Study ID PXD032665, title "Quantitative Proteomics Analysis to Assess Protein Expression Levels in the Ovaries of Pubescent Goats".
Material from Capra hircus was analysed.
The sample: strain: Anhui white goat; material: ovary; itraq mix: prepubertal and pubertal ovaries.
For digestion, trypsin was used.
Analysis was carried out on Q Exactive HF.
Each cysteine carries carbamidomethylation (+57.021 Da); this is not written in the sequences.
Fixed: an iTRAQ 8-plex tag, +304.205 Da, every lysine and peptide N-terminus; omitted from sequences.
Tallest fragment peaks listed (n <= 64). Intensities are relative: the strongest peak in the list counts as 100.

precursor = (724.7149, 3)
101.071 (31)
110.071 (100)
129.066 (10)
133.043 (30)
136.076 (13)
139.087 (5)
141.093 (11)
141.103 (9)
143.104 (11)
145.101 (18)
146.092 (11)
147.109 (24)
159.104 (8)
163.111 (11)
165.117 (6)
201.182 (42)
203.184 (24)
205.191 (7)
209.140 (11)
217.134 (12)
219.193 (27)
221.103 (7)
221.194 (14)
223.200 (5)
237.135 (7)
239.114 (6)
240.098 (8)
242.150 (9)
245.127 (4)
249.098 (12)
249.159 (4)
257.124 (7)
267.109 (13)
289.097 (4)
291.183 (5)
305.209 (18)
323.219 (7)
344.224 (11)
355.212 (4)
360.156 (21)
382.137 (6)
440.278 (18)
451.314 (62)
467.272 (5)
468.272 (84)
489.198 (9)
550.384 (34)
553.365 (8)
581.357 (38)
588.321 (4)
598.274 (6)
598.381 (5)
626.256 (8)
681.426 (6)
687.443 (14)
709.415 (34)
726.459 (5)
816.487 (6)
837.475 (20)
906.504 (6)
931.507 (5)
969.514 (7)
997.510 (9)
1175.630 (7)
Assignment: YLQQCPFDEHVK (0.99)
Modifications: only the fixed ones; Chemical formula: C84[13C]14H150N24[15N]2O27S; Explained intensity: 69%; Backbone bonds with an ion: 10 of 11; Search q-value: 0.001; Specificity: one end was not made by the enzyme
Assigned peaks: 101.071 (immonium Q); 110.071 (immonium H); 133.043 (immonium C(cam)); 136.076 (immonium Y); 209.140 (int(HV-CO)); 217.134 (int(PF-CO)); 237.135 (int(HV)); 239.114 (int(EH-CO)); 242.150 (int(LQ)); 245.127 (int(PF)); 249.098 (int(EH-H2O)); 257.124 (int(QQ)); 267.109 (int(EH)); 289.097 (int(QC)); 305.209 (intact tag); 344.224 (y3 2+); 360.156 (int(PFD)); 440.278 (a1); 451.314 (y1); 468.272 (b1); 489.198 (int(PFDE)); 550.384 (y2); 553.365 (a2); 581.357 (b2); 588.321 (y7 2+); 626.256 (int(PFDEH)); 681.426 (a3); 687.443 (y3); 709.415 (b3); 816.487 (y4); 837.475 (b4); 931.507 (y5); 969.514 (a5); 997.510 (b5); 1175.630 (y7)